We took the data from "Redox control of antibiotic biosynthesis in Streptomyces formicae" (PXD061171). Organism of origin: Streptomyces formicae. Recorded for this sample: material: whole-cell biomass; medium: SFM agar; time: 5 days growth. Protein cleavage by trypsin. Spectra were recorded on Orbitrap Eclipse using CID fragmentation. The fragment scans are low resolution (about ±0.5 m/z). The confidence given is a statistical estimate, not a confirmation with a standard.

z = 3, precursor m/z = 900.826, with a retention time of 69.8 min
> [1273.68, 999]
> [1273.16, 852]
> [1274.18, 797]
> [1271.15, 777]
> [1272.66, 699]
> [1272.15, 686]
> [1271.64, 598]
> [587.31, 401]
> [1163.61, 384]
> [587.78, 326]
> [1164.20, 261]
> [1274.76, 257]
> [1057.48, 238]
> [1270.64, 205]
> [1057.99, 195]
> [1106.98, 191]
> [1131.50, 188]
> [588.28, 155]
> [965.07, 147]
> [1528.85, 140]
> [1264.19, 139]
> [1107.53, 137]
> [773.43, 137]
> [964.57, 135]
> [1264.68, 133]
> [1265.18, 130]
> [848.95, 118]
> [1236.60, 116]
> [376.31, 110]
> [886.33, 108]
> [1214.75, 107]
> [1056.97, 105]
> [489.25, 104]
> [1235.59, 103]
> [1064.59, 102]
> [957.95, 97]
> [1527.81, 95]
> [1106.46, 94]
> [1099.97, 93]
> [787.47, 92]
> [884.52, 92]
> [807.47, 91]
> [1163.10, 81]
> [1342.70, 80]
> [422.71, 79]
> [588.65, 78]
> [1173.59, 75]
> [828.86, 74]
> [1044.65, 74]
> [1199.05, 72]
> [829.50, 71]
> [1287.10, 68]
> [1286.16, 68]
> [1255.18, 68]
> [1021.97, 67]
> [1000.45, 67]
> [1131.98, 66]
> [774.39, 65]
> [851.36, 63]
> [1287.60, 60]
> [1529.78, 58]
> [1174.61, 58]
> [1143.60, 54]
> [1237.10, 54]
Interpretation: [+304.2071]-ALVAQGAEVVVADRDEAGAAQTVR, probability 99%
Modifications: a TMTpro tag on the N-terminus; Formula: C108[13C]7H195N33[15N]2O39; Theoretical neutral mass: 2699.4527 Da; Intensity explained: 20%; Bonds covered: 10 of 23; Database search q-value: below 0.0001; Taxon: Streptomyces formicae; Observed mass: 2699.456 Da; Residues the ladder does not order: G6-E8, V10-D13, R14-E16, A17-A20, Q21-R24
Peak assignments: 376.31 [b_1] | 489.25 [b_2] | 587.31 [y_11^2] | 773.43 [y_8] | 774.39 [y_8 13C] | 787.47 [b_5] | 828.86 [y_16^2] | 884.52 [y_9-18 or y_17-18^2] | 957.95 [y_19^2] | 964.57 [b_16^2] | 1021.97 [y_20^2] | 1044.65 [b_8] | 1057.48 [y_21^2] | 1099.97 [b_20^2] | 1106.98 [y_22^2] | 1143.60 [b_9] | 1163.10 [y_23^2] | 1173.59 [y_11] | 1174.61 [y_11 13C] | 1270.64 [y_12-18] | 1527.81 [b_13]